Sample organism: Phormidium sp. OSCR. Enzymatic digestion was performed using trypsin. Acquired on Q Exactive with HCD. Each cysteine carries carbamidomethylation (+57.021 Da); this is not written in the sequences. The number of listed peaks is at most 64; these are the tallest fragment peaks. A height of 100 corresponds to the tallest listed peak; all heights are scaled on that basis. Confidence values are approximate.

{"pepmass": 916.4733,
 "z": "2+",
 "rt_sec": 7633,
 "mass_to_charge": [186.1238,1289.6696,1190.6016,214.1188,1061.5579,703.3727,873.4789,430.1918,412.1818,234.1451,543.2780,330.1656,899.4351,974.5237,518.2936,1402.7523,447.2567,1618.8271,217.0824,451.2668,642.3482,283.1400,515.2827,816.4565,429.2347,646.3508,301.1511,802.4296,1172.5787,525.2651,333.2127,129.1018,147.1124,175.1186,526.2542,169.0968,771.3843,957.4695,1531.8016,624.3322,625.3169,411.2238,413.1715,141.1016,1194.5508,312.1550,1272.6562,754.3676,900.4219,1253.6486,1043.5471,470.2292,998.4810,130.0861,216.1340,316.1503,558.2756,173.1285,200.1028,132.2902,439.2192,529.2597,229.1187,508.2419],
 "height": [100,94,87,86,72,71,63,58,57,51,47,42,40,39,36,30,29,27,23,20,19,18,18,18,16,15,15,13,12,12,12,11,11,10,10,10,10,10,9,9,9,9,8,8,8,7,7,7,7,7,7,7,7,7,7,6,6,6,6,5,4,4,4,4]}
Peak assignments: 186.1238 (a2+), 1289.6696 (y13+), 1190.6016 (y12+), 214.1188 (b2+), 1061.5579 (y11+), 703.3727 (y7+), 873.4789 (y9+), 430.1918 (b4+), 412.1818 (b4-H2O+), 234.1451 (y2+), 543.2780 (b5+), 330.1656 (internal SEI), 974.5237 (y10+), 518.2936 (y5+), 1402.7523 (y14+), 447.2567 (y4+), 1618.8271 (y16+), 217.0824 (internal SE), 642.3482 (b6+), 283.1400 (b3-H2O+), 515.2827 (a5+), 816.4565 (y8+), 429.2347 (internal VSEI), 646.3508 (y6+), 301.1511 (b3+), 525.2651 (b5-H2O+), 333.2127 (y3+), 129.1018 (y1-H2O+), 147.1124 (y1+), 526.2542 (b5-NH3+), 771.3843 (b7+), 1531.8016 (y15+), 624.3322 (b6-H2O+), 625.3169 (b6-NH3+), 312.1550 (internal SEI-H2O), 754.3676 (b7-NH3+), 1043.5471 (y11-H2O+), 998.4810 (b10-H2O+), 130.0861 (y1-NH3+), 216.1340 (y2-H2O+), 316.1503 (internal VSE), 200.1028 (internal QA), 229.1187 (internal VE)
Putative peptide: NVSEIVESTGLGQANVSK
Confidence: 99%
PTMs: none; Calculated monoisotopic mass: 1830.9323 Da; Share of listed intensity explained: 86%; Bond coverage: 16 of 17; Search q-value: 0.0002; Measured neutral mass: 1830.932 Da